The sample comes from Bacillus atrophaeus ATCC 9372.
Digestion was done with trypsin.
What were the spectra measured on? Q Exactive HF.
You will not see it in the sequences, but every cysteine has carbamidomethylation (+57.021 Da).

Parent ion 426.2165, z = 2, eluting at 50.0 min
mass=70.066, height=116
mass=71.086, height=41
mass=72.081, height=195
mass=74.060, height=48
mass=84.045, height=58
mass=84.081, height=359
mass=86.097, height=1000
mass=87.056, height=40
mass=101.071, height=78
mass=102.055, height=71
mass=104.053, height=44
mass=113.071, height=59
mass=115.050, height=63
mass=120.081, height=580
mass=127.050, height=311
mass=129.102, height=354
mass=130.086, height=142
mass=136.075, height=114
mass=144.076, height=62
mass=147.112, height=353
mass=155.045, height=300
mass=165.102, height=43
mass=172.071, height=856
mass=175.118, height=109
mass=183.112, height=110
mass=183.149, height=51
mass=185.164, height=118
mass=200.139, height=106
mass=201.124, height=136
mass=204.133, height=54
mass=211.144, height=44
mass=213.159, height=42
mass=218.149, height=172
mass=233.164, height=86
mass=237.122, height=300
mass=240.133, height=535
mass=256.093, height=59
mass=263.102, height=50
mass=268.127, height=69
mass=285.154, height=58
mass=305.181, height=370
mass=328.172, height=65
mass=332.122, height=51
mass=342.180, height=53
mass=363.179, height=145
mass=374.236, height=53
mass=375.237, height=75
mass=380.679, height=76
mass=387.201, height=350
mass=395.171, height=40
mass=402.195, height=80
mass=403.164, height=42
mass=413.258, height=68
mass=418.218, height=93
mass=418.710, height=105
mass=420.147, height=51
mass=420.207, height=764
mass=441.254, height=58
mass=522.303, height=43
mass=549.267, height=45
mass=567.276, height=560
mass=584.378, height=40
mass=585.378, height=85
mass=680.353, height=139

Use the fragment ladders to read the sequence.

The neutral mass is 850.418 Da for the 2+ precursor at m/z 426.2165.

y series, read from the C-terminus, beginning at water plus a proton (19.018):
y1 147.112: +128.094 = K
y2 218.149: +71.037 = A
y3 305.181: +87.032 = S
y4 420.207: +115.026 = D
y5 567.276: +147.069 = F
y6 680.353: +113.077 = L/I
The last y ion falls 171.07 short of MH+, which corresponds to a gap that fits G + N (order open)

b-ion series, N-terminus onward, starting at 1.007 (a proton):
b2 172.071: +171.064 = a gap that fits G + N (order open)
b3 285.154: +113.083 = L/I

Together the steps give (171.064 Da)LFDSAK, with each open stretch written as its mass. Leu and Ile weigh the same, so both are written L.

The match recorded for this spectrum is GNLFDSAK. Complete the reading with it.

171.064 = GN (calculated 171.064)
Total: 850.418 Da calculated, 850.418 Da from the precursor.

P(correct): 0.99
Fragment annotation: 86.10 -> imm L/I; 172.07 -> b2; 420.21 -> y4; 120.08 -> imm F; 567.28 -> y5; 305.18 -> y3; 84.08 -> imm K-NH3; 129.10 -> y1-H2O; 147.11 -> y1; 155.05 -> b2-NH3; 218.15 -> y2; 130.09 -> y1-NH3; 680.35 -> y6; 201.12 -> y2-NH3; 200.14 -> y2-H2O; 402.20 -> y4-H2O; 268.13 -> b3-NH3; 144.08 -> a2; 285.15 -> b3; 263.10 -> internal FD; 549.27 -> y5-H2O; 87.06 -> imm N